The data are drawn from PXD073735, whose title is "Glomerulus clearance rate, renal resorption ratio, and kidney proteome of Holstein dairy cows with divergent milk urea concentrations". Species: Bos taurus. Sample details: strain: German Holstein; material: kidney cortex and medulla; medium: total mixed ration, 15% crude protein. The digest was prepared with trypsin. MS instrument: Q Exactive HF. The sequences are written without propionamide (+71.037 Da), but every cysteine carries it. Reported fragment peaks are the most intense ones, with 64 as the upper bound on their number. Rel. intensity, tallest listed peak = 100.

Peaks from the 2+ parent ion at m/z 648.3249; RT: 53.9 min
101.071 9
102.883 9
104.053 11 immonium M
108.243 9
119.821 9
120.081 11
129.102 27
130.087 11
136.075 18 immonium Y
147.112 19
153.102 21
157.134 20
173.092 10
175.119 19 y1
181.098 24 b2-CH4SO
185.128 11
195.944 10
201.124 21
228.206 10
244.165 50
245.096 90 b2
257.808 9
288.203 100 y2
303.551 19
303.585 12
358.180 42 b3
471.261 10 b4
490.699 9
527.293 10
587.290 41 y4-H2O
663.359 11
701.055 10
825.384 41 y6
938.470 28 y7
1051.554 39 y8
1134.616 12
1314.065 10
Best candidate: PM(+15.99)ILGYW(+15.99)DIR
Assignment confidence: 70%
Lower-ranked matches: other (30%)
Precursor neutral mass: 1294.635 Da